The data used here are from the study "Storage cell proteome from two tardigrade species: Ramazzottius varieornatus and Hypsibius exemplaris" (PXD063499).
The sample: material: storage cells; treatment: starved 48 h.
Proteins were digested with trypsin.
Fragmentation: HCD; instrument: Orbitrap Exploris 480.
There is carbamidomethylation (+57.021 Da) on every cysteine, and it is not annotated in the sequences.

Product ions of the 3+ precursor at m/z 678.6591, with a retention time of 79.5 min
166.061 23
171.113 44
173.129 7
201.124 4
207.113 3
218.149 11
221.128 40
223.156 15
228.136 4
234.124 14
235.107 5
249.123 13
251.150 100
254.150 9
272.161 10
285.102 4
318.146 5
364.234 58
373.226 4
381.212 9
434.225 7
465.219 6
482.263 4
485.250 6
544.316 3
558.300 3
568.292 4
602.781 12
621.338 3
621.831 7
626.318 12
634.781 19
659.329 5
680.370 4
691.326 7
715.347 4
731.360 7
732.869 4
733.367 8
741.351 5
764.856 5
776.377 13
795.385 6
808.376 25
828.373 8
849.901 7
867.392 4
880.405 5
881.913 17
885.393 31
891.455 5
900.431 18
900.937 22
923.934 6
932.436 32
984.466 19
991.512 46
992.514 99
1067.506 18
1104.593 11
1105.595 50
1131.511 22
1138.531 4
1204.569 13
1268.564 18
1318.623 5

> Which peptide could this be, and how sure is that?
AVTFSFIHM(ox)VGSDGSTYAK
Est. probability: 99%

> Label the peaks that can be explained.
y2+ 218.149
y3+ 381.212
y4+ 482.263
y6+ 626.318
y7+ 741.351
y8+ 828.373
y9+ 885.393
y10+ 984.466
y11+ 1131.511
y12+ 1268.564
y12++ 634.781
y13++ 691.326
y14++ 764.856
y15++ 808.376
y16++ 881.913
y17++ 932.436
b2+ 171.113
b3+ 272.161
y2-NH3+ 201.124
y9-H2O+ 867.392
y11-CH4SO+ 1067.506
y12-CH4SO+ 1204.569
y12-CH4SO++ 602.781
y13-CH4SO++ 659.329
y15-CH4SO++ 776.377
y17-CH4SO++ 900.431
y17-NH3++ 923.934
b3-H2O+ 254.150
internal SFIH 485.250
y17-CH4SO++ iso1 900.937

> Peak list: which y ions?
y2, y3, y4, y6, y7, y8, y9, y10, y11, y12, y13, y14, y15, y16 and y17.

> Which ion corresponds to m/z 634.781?
The signal at m/z 634.781 corresponds to y12++, namely the last 12 residues (HMVGSDGSTYAK), charge 2+.

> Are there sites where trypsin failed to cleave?
No site was missed.